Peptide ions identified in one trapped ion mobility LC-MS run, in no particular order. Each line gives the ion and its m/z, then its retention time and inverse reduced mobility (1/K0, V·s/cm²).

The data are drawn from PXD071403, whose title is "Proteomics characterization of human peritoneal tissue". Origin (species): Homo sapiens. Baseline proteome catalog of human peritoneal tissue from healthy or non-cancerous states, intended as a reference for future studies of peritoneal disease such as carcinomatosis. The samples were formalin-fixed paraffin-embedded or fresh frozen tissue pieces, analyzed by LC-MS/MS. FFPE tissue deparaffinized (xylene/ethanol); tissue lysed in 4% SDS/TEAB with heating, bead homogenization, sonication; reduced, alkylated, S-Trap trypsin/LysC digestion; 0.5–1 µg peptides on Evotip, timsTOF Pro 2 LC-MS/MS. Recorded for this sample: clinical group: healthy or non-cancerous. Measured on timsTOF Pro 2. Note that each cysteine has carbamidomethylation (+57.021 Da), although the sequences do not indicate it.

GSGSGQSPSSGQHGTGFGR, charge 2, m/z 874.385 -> 1/K0 1.005, RT 6.0 min
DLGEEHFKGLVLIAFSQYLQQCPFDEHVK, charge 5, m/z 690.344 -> 1/K0 0.893, RT 39.3 min
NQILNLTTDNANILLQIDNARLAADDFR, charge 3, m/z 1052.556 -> 1/K0 1.062, RT 37.6 min
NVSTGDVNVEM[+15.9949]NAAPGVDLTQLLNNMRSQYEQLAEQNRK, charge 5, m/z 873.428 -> 1/K0 1.001, RT 38.9 min
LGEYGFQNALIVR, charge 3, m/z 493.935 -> 1/K0 0.753, RT 28.8 min
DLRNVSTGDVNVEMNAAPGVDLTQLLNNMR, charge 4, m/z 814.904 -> 1/K0 1.003, RT 38.3 min
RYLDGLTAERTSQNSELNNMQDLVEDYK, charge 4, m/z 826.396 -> 1/K0 0.937, RT 29.9 min
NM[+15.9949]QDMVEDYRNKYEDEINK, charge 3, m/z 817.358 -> 1/K0 0.952, RT 20.5 min
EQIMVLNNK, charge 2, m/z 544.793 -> 1/K0 0.859, RT 15.3 min
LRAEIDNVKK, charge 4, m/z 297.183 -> 1/K0 0.660, RT 6.3 min
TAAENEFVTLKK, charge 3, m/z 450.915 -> 1/K0 0.702, RT 13.3 min